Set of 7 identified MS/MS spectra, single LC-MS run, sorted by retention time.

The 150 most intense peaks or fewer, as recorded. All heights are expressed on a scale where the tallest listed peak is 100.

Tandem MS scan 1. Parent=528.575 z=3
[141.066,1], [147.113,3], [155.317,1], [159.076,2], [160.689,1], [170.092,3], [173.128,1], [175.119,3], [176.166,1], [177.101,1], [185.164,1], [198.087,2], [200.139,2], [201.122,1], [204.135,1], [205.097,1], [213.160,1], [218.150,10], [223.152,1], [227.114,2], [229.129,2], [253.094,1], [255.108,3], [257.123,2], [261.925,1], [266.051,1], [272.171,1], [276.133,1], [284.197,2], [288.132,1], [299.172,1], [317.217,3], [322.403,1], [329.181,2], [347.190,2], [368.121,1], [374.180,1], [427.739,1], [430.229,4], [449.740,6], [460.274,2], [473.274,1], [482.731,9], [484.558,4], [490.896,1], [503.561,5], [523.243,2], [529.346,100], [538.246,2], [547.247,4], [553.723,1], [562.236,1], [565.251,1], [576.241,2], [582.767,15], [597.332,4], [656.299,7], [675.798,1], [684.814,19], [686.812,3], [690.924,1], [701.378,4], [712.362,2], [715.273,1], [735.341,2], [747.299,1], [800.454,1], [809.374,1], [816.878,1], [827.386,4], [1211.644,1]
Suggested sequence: GGTGFAEHDDHLEAK
Confidence: confident
Chemical formula: C67H98N20O25
Cleavages seen: 13 of 14
Order not shown by the fragments: none
Annotation: 141.07 = GT-H2O internal | 147.11 = y1 | 159.08 = GT internal | 177.10 = GF-CO internal | 198.09 = b3-H2O | 200.14 = y2-H2O | 201.12 = y2-NH3 | 205.10 = GF internal | 218.15 = y2 | 253.09 = HD internal | 255.11 = b4-H2O | 276.13 = GFA internal | 299.17 = y5++ | 329.18 = y3-H2O | 347.19 = y3 | 368.12 = HDD internal | 460.27 = y4 | 482.73 = y8++ | 538.25 = y9-H2O++ | 547.25 = y9++ | 553.72 = b11-H2O++ | 582.77 = y10++ | 597.33 = y5 | 656.30 = y11++ | 675.80 = y12-H2O++ | 684.81 = y12++ | 712.36 = y6 | 735.34 = y13++ | 809.37 = y7-H2O | 827.39 = y7

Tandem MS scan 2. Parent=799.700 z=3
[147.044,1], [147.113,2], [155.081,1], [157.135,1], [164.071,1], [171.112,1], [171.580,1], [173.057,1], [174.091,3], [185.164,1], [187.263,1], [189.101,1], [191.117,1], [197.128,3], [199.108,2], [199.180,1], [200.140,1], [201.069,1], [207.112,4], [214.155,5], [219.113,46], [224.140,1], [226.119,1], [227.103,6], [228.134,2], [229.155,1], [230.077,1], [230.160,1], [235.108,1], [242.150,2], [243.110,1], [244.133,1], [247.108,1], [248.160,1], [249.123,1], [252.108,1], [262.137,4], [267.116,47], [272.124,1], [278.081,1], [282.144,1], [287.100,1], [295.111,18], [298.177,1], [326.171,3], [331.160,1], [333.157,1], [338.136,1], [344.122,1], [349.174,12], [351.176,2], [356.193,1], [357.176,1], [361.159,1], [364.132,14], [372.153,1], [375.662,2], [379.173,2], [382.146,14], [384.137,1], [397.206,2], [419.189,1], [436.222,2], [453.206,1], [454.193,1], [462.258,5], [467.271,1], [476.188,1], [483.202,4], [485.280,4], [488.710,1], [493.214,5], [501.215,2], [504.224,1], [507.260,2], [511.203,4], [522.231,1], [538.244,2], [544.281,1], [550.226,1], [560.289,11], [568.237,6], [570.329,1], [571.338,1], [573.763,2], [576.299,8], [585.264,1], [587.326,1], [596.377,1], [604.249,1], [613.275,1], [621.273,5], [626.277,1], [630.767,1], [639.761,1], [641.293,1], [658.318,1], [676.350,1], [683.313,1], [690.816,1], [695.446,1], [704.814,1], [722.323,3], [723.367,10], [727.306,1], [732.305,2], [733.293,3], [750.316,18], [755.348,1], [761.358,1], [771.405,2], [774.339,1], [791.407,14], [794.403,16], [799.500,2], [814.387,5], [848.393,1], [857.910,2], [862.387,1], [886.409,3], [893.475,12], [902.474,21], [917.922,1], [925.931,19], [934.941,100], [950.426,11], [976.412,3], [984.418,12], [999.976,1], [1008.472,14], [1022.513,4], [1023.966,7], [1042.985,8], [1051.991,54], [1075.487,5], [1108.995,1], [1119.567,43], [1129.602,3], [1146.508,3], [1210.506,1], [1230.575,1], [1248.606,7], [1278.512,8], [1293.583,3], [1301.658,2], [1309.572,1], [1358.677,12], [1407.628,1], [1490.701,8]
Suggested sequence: YMSFPGSHNQEPEVAFNISDK
Confidence: confident
Chemical formula: C106H153N27O35S
Cleavages seen: 18 of 20
Order not shown by the fragments: Y1-M2, N9-Q10
Annotation: 147.11 = y1 | 155.08 = PG internal | 171.11 = VA internal | 191.12 = AF-CO internal | 199.11 = EP-CO internal | 200.14 = NI-CO internal | 207.11 = SF-CO internal | 219.11 = AF internal | 227.10 = EP internal | 228.13 = NI internal | 235.11 = SF internal | 243.11 = NQ internal | 244.13 = y2-H2O | 252.11 = HN internal | 262.14 = y2 | 267.12 = a2 | 295.11 = b2 | 326.17 = PEV internal | 331.16 = y3-H2O | 333.16 = AFN internal | 349.17 = y3 | 364.13 = b3-H2O | 372.15 = NQE internal | 379.17 = PGSH internal | 382.15 = b3 | 397.21 = PEVA internal | 454.19 = b8++ | 462.26 = y4 | 493.21 = PGSHN internal | 511.20 = b4-H2O | 560.29 = y10++ | 576.30 = y5 | 621.27 = PGSHNQ internal | 630.77 = b11-H2O++ | 639.76 = b11++ | 658.32 = PEVAFN internal | 723.37 = y6 | 794.40 = y7 | 814.39 = y14++ | 857.91 = y15++ | 886.41 = y16++ | 893.48 = y8 | 925.93 = y17-H2O++ | 934.94 = y17++ | 999.98 = y18-NH3++ | 1008.47 = y18++ | 1022.51 = y9 | 1042.99 = y19-H2O++ | 1051.99 = y19++ | 1109.00 = y20-NH3++ | 1119.57 = y10 | 1248.61 = y11 | 1278.51 = b11 | 1358.68 = y12-H2O | 1490.70 = y13
Probably mixed in: QIGGDGGLPANLAGMTK (2+, m/z 800.41): 242.15 = b2 | 248.16 = y2 | 356.19 = b4 | 436.22 = y4 | 507.26 = y5 | 585.26 = b7 | 902.47 = y9 | 1129.60 = y12 | 1301.66 = y14

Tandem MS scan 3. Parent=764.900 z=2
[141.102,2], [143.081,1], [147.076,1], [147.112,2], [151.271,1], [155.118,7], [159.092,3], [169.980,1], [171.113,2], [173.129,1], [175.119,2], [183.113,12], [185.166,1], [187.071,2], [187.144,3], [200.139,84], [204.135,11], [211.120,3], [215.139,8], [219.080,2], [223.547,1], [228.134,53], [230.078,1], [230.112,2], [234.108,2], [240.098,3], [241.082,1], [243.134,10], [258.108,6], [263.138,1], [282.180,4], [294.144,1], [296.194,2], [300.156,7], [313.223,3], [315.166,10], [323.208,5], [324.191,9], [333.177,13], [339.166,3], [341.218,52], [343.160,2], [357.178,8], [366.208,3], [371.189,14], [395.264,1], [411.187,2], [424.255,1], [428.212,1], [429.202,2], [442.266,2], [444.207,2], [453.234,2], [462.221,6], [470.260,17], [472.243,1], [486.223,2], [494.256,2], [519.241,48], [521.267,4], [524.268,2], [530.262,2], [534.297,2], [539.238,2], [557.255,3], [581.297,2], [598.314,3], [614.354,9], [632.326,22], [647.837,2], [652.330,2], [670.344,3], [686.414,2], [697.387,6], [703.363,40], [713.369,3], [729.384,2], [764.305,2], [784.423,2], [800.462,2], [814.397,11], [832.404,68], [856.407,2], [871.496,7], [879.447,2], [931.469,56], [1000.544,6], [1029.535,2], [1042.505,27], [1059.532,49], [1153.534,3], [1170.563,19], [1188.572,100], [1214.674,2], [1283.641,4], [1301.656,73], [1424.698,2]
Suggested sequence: NLLEQVEALGEEGK
Confidence: confident
Chemical formula: C65H109N17O25
Cleavages seen: 12 of 13
Order not shown by the fragments: N1-L2
Annotation: 147.11 = y1 | 171.11 = LG internal | 187.07 = GE internal | 200.14 = a2 | 204.14 = y2 | 215.14 = LE-CO internal | 228.13 = b2 | 230.11 = EQ-CO internal | 240.10 = EQ-H2O internal | 243.13 = LE internal | 258.11 = EQ internal | 300.16 = VEA internal | 313.22 = a3 | 315.17 = y3-H2O | 323.21 = b3-H2O | 324.19 = b3-NH3 | 333.18 = y3 | 339.17 = EQV-H2O internal | 341.22 = b3 | 357.18 = EQV internal | 371.19 = LEQ internal | 428.21 = QVEA internal | 442.27 = a4 | 444.21 = y4-H2O | 453.23 = b4-NH3 | 462.22 = y4 | 470.26 = b4 | 486.22 = EQVE internal | 519.24 = y5 | 521.27 = y10-H2O++ | 581.30 = b5-NH3 | 598.31 = b5 | 632.33 = y6 | 697.39 = b6 | 703.36 = y7 | 814.40 = y8-H2O | 832.40 = y8 | 931.47 = y9 | 1042.51 = y10-NH3 | 1059.53 = y10 | 1170.56 = y11-H2O | 1188.57 = y11 | 1283.64 = y12-H2O | 1301.66 = y12

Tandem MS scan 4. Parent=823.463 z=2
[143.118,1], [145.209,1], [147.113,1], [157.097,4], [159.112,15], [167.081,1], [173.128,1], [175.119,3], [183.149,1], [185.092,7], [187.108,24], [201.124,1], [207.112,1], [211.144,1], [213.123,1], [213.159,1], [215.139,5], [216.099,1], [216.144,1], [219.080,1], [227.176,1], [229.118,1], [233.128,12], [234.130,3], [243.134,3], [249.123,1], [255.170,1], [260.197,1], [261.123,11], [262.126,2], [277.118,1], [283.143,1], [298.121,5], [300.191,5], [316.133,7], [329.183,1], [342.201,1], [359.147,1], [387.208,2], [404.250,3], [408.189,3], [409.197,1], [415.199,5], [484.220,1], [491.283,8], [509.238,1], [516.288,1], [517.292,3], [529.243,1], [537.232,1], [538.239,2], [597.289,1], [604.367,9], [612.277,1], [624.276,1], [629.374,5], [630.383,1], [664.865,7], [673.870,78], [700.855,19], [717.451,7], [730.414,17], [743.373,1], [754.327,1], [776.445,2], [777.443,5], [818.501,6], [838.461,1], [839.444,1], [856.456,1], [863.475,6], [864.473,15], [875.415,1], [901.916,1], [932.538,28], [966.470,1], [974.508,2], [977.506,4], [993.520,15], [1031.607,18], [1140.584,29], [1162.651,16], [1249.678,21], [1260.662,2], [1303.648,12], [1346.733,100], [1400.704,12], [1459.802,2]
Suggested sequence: SVIPSMVNTLLSSGLK
Confidence: confident
Chemical formula: C72H128N18O23S
Cleavages seen: 13 of 15
Order not shown by the fragments: S1-V2, S13-G14
Annotation: 147.11 = y1 | 157.10 = PS-CO internal | 159.11 = a2 | 167.08 = PS-H2O internal | 173.13 = LS-CO internal | 183.15 = IP-CO internal | 185.09 = PS internal | 187.11 = b2 | 201.12 = LS internal | 211.14 = IP internal | 213.16 = VI internal | 215.14 = TL internal | 216.10 = NT internal | 216.14 = TL internal M+1 | 219.08 = SM internal | 227.18 = LL internal | 260.20 = y2 | 298.12 = PSM-H2O internal | 300.19 = b3 | 316.13 = PSM internal | 329.18 = NTL internal | 404.25 = y4 | 415.20 = PSMV internal | 491.28 = y5 | 529.24 = PSMVN internal | 604.37 = y6 | 664.87 = y13-H2O++ | 673.87 = y13++ | 717.45 = y7 | 730.41 = y14++ | 818.50 = y8 | 932.54 = y9 | 1031.61 = y10 | 1162.65 = y11 | 1249.68 = y12 | 1346.73 = y13

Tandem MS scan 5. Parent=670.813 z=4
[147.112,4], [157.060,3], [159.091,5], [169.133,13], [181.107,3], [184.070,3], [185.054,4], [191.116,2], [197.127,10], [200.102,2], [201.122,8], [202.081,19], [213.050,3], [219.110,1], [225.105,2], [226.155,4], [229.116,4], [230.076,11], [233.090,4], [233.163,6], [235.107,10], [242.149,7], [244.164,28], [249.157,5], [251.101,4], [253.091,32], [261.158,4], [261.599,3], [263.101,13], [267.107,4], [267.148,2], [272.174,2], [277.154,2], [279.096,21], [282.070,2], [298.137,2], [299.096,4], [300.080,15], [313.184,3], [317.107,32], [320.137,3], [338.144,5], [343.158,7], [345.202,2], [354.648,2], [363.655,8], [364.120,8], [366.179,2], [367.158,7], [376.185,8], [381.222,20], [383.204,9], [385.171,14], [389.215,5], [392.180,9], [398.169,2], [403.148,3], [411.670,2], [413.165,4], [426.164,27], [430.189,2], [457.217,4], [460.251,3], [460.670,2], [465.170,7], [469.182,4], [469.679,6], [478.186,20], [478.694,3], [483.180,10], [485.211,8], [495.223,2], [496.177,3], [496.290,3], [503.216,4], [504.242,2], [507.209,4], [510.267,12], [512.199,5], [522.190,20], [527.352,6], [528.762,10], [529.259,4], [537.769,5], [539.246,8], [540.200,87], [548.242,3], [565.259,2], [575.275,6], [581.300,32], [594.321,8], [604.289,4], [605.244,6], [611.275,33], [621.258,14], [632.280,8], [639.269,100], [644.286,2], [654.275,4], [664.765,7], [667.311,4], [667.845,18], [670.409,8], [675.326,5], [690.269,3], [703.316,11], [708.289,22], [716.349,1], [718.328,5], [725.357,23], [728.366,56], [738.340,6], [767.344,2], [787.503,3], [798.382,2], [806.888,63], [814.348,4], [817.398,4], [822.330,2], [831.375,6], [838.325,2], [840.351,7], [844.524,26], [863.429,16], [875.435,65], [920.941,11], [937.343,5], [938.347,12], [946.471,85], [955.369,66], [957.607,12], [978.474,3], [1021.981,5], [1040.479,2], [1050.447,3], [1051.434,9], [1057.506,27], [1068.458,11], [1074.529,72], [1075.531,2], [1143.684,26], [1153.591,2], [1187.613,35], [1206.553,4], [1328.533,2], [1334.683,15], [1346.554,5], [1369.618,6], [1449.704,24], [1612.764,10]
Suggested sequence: HDETGVSNDLYDFLQAFFAEHPK
Confidence: confident
Chemical formula: C122H170N30O39
Cleavages seen: 20 of 22
Order not shown by the fragments: H1-D2, E3-T4
Annotation: 147.11 = y1 | 184.07 = SN-H2O internal | 191.12 = y3++ | 200.10 = QA internal | 201.12 = DL-CO internal | 202.08 = SN internal | 219.11 = AF internal | 226.16 = y2-H2O | 229.12 = DL internal | 230.08 = ND internal | 233.09 = b4-H2O++ | 233.16 = FL-CO internal | 235.11 = DF-CO internal | 242.15 = LQ internal | 244.16 = y2 | 249.16 = LY-CO internal | 251.10 = YD-CO internal | 253.09 = b2 | 261.16 = FL internal | 261.60 = b5-H2O++ | 263.10 = DF internal | 267.11 = EH internal | 277.15 = LY internal | 279.10 = YD internal | 299.10 = SND-H2O internal | 313.18 = LQA internal | 317.11 = SND internal | 320.14 = b6++ | 338.14 = AEH internal | 343.16 = NDL internal | 354.65 = b7-H2O++ | 363.66 = b7++ | 364.12 = b3-H2O | 366.18 = AFF internal | 376.19 = DFL internal | 381.22 = y3 | 389.22 = FLQ internal | 392.18 = DLY internal | 411.67 = b8-H2O++ | 426.16 = YDF internal | 430.19 = SNDL internal | 460.25 = FLQA internal | 465.17 = b4-H2O | 469.18 = b9-H2O++ | 469.68 = b9-NH3++ | 478.19 = b9++ | 483.18 = b4 | 485.21 = FAEH internal | 495.22 = FFAE internal | 504.24 = DFLQ internal | 507.21 = DLYD internal | 510.27 = y4 | 522.19 = b5-H2O | 528.76 = y9-H2O++ | 529.26 = y9-H2O++ M+1 | 537.77 = y9++ | 539.25 = LYDF internal | 540.20 = b5 | 581.30 = y5 | 611.28 = a6 | 621.26 = b6-H2O | 639.27 = b6 | 664.77 = b12-H2O++ | 667.85 = y11++ | 708.29 = b7-H2O | 716.35 = y12-H2O++ | 725.36 = y12++ | 728.37 = y6 | 798.38 = y13-NH3++ | 806.89 = y13++ | 822.33 = b8-H2O | 840.35 = b8 | 863.43 = y14++ | 875.44 = y7 | 920.94 = y15++ | 938.35 = b9-NH3 | 946.47 = y8 | 955.37 = b9 | 1051.43 = b10-NH3 | 1057.51 = y9-NH3 | 1068.46 = b10 | 1074.53 = y9 | 1075.53 = y9 M+1 | 1187.61 = y10 | 1328.53 = b12-H2O | 1334.68 = y11 | 1449.70 = y12 | 1612.76 = y13

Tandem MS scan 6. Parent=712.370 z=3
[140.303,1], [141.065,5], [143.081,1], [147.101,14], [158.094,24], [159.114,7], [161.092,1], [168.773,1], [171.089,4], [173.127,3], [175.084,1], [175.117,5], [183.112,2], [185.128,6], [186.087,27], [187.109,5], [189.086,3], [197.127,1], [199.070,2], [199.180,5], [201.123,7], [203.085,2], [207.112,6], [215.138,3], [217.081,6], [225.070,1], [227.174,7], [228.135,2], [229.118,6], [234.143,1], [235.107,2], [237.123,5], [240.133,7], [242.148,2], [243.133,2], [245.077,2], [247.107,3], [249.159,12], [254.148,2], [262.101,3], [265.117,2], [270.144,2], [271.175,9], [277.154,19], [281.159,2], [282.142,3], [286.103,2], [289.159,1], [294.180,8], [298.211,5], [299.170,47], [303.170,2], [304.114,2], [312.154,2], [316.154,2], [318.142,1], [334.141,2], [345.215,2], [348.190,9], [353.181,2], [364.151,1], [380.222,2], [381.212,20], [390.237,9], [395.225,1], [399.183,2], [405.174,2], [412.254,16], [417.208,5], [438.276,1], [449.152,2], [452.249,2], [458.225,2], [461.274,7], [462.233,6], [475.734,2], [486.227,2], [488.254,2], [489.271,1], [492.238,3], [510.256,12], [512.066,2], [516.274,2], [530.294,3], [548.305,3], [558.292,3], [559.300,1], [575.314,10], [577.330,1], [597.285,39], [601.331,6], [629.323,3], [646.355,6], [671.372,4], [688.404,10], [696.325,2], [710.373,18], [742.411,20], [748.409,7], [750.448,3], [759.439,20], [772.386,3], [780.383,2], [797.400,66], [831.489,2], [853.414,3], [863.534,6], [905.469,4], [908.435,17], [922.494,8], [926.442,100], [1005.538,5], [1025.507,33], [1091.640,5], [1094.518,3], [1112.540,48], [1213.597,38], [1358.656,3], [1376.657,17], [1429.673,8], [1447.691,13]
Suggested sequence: NALLYLAYTSVESLSESFK
Confidence: confident
Chemical formula: C98H151N21O32
Cleavages seen: 16 of 18
Order not shown by the fragments: N1-A2, F18-K19
Annotation: 158.09 = a2 | 159.11 = SV-CO internal | 161.09 = TS-CO internal | 173.13 = SL-CO internal | 183.11 = SL-H2O internal | 185.13 = AL internal | 186.09 = b2 | 187.11 = SV internal | 189.09 = TS internal | 199.07 = ES-H2O internal | 199.18 = LL-CO internal | 201.12 = SL internal | 207.11 = AY-CO internal | 217.08 = ES internal | 227.17 = LL internal | 229.12 = VE internal | 235.11 = AY internal | 237.12 = YT-CO internal | 247.11 = YT-H2O internal | 265.12 = YT internal | 271.18 = a3 | 277.15 = y2-NH3 | 281.16 = b3-H2O | 282.14 = b3-NH3 | 286.10 = SES-H2O internal | 294.18 = y2 | 298.21 = ALL internal | 299.17 = b3 | 304.11 = SES internal | 348.19 = YLA internal | 364.15 = ESF internal | 381.21 = y3 | 390.24 = LLY internal | 395.23 = b4-NH3 | 412.25 = b4 | 461.27 = ALLY internal | 492.24 = y4-H2O | 510.26 = y4 | 558.29 = b5-NH3 | 559.30 = b5-NH3 M+1 | 575.31 = b5 | 597.29 = y5 | 671.37 = b6-NH3 | 688.40 = b6 | 710.37 = y6 | 742.41 = b7-NH3 | 759.44 = b7 | 772.39 = y14-NH3++ | 780.38 = y7-NH3 | 797.40 = y7 | 853.41 = y15-H2O++ | 905.47 = b8-NH3 | 908.44 = y8-H2O | 922.49 = b8 | 926.44 = y8 | 1005.54 = b9-H2O | 1025.51 = y9 | 1094.52 = y10-H2O | 1112.54 = y10 | 1213.60 = y11 | 1358.66 = y12-H2O | 1376.66 = y12 | 1429.67 = y13-H2O | 1447.69 = y13
Probably mixed in: AMMDILVSLIYR (2+, m/z 712.89): 175.12 = y1 | 203.09 = b2 | 449.15 = b4 | 750.45 = y6 | 863.53 = y7 | 1091.64 = y9

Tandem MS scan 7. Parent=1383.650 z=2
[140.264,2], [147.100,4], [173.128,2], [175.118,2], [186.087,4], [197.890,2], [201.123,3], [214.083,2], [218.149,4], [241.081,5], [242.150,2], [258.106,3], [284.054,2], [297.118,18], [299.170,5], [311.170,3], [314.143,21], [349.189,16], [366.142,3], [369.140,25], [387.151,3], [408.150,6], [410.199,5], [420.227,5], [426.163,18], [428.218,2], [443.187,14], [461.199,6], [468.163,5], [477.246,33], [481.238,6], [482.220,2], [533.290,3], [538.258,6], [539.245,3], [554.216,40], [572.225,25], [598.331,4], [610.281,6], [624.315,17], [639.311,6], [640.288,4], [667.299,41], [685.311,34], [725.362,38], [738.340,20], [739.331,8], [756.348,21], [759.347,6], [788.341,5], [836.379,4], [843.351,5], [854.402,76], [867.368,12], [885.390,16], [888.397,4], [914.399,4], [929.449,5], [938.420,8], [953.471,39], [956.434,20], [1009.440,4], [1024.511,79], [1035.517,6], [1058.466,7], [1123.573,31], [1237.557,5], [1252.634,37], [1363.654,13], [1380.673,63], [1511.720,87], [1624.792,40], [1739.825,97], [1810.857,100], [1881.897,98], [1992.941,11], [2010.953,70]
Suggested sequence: EEQGQIAEAADLMQEVAVETFGAMAK
Confidence: confident
Chemical formula: C117H188N30O43S2
Cleavages seen: 20 of 25
Order not shown by the fragments: E1-Q3, G4-Q5, Q14-E15, A25-K26
Annotation: 186.09 = QG internal | 201.12 = y2-NH3 | 218.15 = y2 | 241.08 = b2-H2O | 242.15 = QI internal | 258.11 = EQ internal | 299.17 = GQI internal | 314.14 = QGQ internal | 349.19 = y3 | 369.14 = b3-H2O | 387.15 = b3 | 420.23 = y4 | 426.16 = b4-H2O | 443.19 = EQGQ internal | 477.25 = y5 | 554.22 = b5-H2O | 572.23 = b5 | 624.32 = y6 | 667.30 = b6-H2O | 685.31 = b6 | 725.36 = y7 | 738.34 = b7-H2O | 739.33 = b7-NH3 | 756.35 = b7 | 854.40 = y8 | 885.39 = b8 | 938.42 = b9-H2O | 953.47 = y9 | 956.43 = b9 | 1024.51 = y10 | 1123.57 = y11 | 1237.56 = b12-H2O | 1363.65 = y13-NH3 | 1380.67 = y13 | 1511.72 = y14 | 1624.79 = y15 | 1739.83 = y16 | 1810.86 = y17 | 1881.90 = y18 | 1992.94 = y19-H2O | 2010.95 = y19

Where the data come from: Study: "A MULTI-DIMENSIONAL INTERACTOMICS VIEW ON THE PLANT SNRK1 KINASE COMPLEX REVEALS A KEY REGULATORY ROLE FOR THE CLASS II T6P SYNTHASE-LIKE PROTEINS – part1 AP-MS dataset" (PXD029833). Species of origin: Arabidopsis thaliana. The study maps the protein interaction landscape of the plant SnRK1 kinase complex in Arabidopsis. This part holds affinity purification–mass spectrometry runs of GSrhino-tagged SnRK1 subunits and interactors, expressed in cell cultures or seedlings, with some experiments using DSP cross-linking or digitonin. Enzyme used for proteolysis: trypsin.